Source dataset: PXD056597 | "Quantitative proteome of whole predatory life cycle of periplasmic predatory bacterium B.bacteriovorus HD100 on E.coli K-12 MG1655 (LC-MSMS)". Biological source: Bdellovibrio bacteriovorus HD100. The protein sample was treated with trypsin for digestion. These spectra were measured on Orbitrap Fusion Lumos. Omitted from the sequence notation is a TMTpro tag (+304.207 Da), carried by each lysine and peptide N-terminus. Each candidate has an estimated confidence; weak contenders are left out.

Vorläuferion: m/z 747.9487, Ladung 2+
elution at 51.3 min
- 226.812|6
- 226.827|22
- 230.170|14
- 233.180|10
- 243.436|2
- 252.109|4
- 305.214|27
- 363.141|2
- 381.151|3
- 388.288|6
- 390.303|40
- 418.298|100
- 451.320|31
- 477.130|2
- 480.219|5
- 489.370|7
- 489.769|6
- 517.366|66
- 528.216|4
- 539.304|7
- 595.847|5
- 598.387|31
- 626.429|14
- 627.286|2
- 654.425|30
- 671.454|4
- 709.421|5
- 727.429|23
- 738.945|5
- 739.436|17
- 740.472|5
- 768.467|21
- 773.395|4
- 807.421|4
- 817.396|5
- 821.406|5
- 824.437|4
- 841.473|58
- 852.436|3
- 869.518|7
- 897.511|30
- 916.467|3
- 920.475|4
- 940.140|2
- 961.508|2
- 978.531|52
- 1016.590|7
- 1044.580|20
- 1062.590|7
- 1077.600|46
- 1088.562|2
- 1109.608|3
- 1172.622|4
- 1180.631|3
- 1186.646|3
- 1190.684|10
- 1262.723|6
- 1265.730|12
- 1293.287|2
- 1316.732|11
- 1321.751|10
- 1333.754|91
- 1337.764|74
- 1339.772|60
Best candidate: IVHNEFK
Certainty: 0.99
PTMs: only the fixed ones | Elemental formula: C57[13C]14H113N13[15N]4O17 | Precursor mass error: -1.5 ppm | Intensity explained: 63% | Backbone bonds with an ion: 6 of 6 | Protein match: ATP synthase gamma chain (atpG, Q6MGM6) | Residues: 170-176 | Precursor neutral mass: 1493.883 Da
What each peak is:
- int HN, 252.109
- tag ion, 305.214
- int HNE-H2O, 363.141
- int HNE, 381.151
- a1, 390.303
- b1, 418.298
- y1, 451.320
- int VHNE, 480.219
- a2, 489.370
- y5^2, 489.769
- b2, 517.366
- int HNEF, 528.216
- y6^2, 539.304
- y2, 598.387
- a3, 626.429
- b3, 654.425
- y3-H2O, 709.421
- y3, 727.429
- prec-H2O^2, 738.945
- prec-NH3^2, 739.436
- a4, 740.472
- b4, 768.467
- y4, 841.473
- a5, 869.518
- b5, 897.511
- y5-NH3, 961.508
- y5, 978.531
- a6, 1016.590
- b6, 1044.580
- y6, 1077.600